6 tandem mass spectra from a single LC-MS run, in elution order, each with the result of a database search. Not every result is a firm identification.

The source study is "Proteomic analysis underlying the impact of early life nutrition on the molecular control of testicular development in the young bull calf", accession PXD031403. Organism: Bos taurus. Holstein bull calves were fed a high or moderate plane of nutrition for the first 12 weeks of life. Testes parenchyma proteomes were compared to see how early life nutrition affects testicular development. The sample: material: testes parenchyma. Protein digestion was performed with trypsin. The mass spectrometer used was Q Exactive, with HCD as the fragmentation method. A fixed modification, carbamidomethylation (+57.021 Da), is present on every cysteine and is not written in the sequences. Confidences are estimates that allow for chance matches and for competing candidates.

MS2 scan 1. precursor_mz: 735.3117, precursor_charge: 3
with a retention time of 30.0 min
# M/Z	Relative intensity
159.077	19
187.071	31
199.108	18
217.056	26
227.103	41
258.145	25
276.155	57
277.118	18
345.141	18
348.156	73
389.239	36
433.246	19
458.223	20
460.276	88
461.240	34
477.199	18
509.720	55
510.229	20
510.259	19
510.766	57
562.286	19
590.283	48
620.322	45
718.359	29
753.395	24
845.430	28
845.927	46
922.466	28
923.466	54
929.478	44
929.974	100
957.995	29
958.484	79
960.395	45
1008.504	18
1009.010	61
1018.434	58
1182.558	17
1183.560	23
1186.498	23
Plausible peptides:
#1 KSCVEEPEPEPEATEGDGDK at M+1 (possible)
Peak identities:
* 199.108 = b2-NH3
* 509.720 = y10++
* 1018.434 = y10

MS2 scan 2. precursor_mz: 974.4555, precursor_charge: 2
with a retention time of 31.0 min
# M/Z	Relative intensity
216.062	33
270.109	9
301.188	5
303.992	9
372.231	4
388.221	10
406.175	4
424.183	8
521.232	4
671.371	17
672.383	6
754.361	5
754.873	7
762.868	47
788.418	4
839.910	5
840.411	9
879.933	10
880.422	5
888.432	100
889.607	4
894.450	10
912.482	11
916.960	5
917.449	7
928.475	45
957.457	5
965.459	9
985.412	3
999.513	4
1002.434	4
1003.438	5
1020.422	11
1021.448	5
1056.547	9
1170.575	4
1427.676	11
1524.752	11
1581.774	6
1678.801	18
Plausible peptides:
#1 DGPPGPP[Oxidation]GSNGAP[Oxidation]GSP[Oxidation]GISGPK (likely)
Peak identities:
* 270.109 = b3
* 301.188 = y3
* 388.221 = y4
* 406.175 = b5-H2O
* 424.183 = b5
* 521.232 = b6
* 671.371 = y7
* 754.361 = y17-NH3++
* 762.868 = y17++
* 839.910 = y19++
* 840.411 = y19++ M+1
* 879.933 = y20-NH3++
* 888.432 = y20++
* 928.475 = y10
* 965.459 = p-H2O++
* 999.513 = y11
* 1002.434 = b12-H2O
* 1003.438 = b12-H2O M+1
* 1056.547 = y12
* 1170.575 = y13
* 1427.676 = y16
* 1524.752 = y17
* 1581.774 = y18
* 1678.801 = y19

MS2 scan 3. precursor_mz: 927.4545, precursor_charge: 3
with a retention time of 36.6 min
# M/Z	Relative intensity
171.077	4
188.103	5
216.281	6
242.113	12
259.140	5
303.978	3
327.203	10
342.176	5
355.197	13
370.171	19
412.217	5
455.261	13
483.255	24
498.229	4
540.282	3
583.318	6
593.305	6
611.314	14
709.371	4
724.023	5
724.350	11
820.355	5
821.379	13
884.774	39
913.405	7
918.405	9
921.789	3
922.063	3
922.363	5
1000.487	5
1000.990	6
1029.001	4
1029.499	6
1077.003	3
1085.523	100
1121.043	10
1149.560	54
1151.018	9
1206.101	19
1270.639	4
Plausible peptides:
#1 GAP[Oxidation]GAIGAP[Oxidation]GPAGANGDRGEAGPAGPAGPAGPR (unlikely)
Peak identities:
* 171.077 = int P[Oxidation]G
* 242.113 = b3
* 342.176 = a5
* 355.197 = int P[Oxidation]GAI
* 370.171 = b5
* 412.217 = int P[Oxidation]GAIG
* 455.261 = a6
* 483.255 = b6
* 540.282 = b7
* 583.318 = a8
* 593.305 = b8-H2O
* 611.314 = b8
* 709.371 = y16++
* 724.350 = b9
* 921.789 = p-NH3+++
* 1000.487 = y23++
* 1000.990 = y23++ M+1
* 1029.001 = y24++
* 1029.499 = y24++ M+1
* 1077.003 = y25-NH3++
* 1085.523 = y25++
* 1121.043 = y26++
* 1149.560 = y27++
* 1206.101 = y28++

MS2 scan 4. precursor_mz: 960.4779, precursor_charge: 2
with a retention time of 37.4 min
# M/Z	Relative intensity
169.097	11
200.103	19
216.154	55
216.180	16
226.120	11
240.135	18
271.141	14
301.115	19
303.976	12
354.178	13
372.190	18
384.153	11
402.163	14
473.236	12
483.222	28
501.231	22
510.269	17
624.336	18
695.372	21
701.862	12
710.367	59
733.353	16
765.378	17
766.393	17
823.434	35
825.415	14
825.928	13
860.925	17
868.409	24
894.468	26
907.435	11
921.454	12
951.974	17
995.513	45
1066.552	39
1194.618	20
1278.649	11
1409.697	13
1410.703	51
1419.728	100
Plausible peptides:
#1 VTNGQ[Deamidated]PQQATAGAASGGYIK (possible)
#2 VTN[Deamidated]GQPQQATAGAASGGYIK (unlikely)
The fragments leave the site open.
Protein: Synaptosomal-associated protein (SNAP23, A0ABZ3NNG4); Residues: 133-152
Peak identities (first sequence):
* 200.103 = int QA
* 226.120 = int PQ
* 271.141 = int AGAA
* 301.115 = int NGQ[Deamidated]
* 354.178 = b4-H2O
* 372.190 = b4
* 402.163 = int TNGQ[Deamidated]
* 473.236 = a5
* 483.222 = b5-H2O
* 501.231 = b5
* 624.336 = y6
* 695.372 = y7
* 701.862 = y15-NH3++
* 710.367 = y15++
* 823.434 = y9
* 894.468 = y10
* 907.435 = b9-H2O
* 951.974 = p-NH3++
* 995.513 = y11
* 1066.552 = y12
* 1194.618 = y13
* 1419.728 = y15

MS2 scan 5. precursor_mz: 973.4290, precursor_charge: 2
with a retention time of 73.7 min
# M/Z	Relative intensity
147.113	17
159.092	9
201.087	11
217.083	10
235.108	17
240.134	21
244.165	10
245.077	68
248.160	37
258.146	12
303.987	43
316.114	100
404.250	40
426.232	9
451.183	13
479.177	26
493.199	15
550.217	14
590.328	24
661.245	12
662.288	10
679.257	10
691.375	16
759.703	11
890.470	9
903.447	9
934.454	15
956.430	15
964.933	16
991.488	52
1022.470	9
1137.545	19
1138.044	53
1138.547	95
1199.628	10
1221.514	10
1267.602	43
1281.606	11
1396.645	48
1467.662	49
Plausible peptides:
#1 DEAYAEEFGNETWGVTK (confident)
Mass error: +2.9 ppm; Share of listed intensity explained: 75%; Protein: Calreticulin (CALR, P52193); Residues: 335-351
Peak identities:
* 147.113 = y1
* 159.092 = W immonium
* 201.087 = int EA
* 217.083 = a2
* 235.108 = int AY
* 240.134 = int GVT-H2O
* 245.077 = b2
* 248.160 = y2
* 258.146 = int GVT
* 316.114 = b3
* 404.250 = y4
* 451.183 = a4
* 479.177 = b4
* 550.217 = b5
* 590.328 = y5
* 661.245 = b6-H2O
* 679.257 = b6
* 691.375 = y6
* 934.454 = y8
* 991.488 = y9
* 1138.547 = y10
* 1267.602 = y11
* 1396.645 = y12
* 1467.662 = y13

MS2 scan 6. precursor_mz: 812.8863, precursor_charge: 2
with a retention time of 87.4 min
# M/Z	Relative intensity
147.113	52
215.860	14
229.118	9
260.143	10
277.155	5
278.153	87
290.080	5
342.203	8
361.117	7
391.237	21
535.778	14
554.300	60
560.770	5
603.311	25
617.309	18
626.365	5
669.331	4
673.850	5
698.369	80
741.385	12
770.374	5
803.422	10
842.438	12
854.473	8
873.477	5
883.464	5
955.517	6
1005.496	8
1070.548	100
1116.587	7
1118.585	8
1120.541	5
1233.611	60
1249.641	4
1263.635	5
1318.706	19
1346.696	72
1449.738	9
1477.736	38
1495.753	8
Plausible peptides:
#1 CEAFGWNTLVVDGR at M+1 (possible)
Peak identities:
* 290.080 = b2
* 361.117 = b3
* 873.477 = y8
* 1116.587 = y10
* 1263.635 = y11